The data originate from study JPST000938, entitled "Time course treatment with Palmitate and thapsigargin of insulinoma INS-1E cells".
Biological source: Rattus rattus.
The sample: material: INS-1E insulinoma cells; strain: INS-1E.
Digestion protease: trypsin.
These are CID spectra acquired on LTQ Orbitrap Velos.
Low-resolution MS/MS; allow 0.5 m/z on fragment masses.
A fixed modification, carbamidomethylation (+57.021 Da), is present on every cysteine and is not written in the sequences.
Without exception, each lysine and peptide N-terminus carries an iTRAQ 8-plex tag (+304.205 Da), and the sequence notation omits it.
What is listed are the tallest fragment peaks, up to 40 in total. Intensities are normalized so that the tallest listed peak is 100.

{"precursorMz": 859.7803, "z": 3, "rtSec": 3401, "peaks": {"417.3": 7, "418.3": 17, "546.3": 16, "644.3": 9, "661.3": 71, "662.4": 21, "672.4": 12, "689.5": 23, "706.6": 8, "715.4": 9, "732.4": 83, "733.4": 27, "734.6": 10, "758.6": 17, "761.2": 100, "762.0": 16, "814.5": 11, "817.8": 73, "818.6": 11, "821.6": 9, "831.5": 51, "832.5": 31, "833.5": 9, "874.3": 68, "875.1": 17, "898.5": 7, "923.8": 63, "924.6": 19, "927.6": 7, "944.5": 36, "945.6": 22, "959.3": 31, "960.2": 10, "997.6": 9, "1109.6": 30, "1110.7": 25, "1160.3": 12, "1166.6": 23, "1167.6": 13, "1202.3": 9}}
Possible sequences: {"ITGLCPYGPQEILVADEQNR": "99%"}
Calculated mass: 2576.3211 Da | Backbone bonds with an ion: 12 of 19 | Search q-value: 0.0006 | From protein: E3 ubiquitin-protein ligase TRIM56 (Trim56, A6J044) | Protein positions: 489-508
Identified fragments: b11^2 (761.2) | y6 (732.4) | b12^2 (817.8) | y5 (661.3) | b13^2 (874.3) | b14^2 (923.8) | y7 (831.5) | y8 (944.5) | y7+i (832.5) | b15^2 (959.3) | b7 (1109.6) | y6+i (733.4) | b7+i (1110.7) | b4 (689.5) | b8 (1166.6) | y8+i (945.6) | y5+i (662.4) | b1 (418.3) | y4 (546.3) | b8+i (1167.6) | y7-17 (814.5) | b19^2 (1202.3) | y5-17 (644.3) | y6-17 (715.4) | y12^2 (706.6) | y8-17 (927.6) | y3 (417.3)